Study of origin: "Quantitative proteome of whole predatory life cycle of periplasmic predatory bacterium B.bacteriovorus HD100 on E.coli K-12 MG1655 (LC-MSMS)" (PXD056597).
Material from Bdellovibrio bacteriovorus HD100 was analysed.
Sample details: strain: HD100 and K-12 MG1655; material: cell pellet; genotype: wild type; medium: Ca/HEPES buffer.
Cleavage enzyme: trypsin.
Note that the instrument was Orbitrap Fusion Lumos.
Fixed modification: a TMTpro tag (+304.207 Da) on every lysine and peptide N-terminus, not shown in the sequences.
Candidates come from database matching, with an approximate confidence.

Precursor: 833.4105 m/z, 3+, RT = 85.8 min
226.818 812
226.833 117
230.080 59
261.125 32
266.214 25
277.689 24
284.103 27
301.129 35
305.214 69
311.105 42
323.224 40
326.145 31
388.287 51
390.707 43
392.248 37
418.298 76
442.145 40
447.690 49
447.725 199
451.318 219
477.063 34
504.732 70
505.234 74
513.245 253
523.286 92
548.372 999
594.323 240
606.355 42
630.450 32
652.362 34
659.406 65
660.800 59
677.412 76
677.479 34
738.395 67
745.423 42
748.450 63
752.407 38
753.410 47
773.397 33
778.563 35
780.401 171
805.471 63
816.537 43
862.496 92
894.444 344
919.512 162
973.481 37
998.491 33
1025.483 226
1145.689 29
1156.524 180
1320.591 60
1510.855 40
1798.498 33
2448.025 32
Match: SMAWNMMYM[Oxidation]LGGGAEPK - secure
Formula: C97[13C]14H174N22[15N]4O30S4
Monoisotopic mass: 2497.2123 Da
Precursor mass error: -1.1 ppm
Explained intensity: 55%
Backbone bonds with an ion: 14 of 16
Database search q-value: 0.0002
Organism: Bdellovibrio bacteriovorus
Residues the ladder does not order: Y8-L10
Peak labels: 451.318 y(1) +K, 548.372 y(2) +P, 677.412 y(3) +E, 748.450 y(4) +A, 805.471 y(5) +G, 862.496 y(6) +G, 919.512 y(7) +G, 392.248 b(1) +S, 523.286 b(2) +M, 594.323 b(3) +A, 780.401 b(4) +W, 894.444 b(5) +N, 1025.483 b(6) +M, 1156.524 b(7) +M, 659.406 y(3)-H2O, 752.407 a(4), 261.125 int(M[Oxidation]L), 301.129 int(WN), 311.105 int(YM[Oxidation]), 442.145 int(MYM[Oxidation]), 305.214 tag ion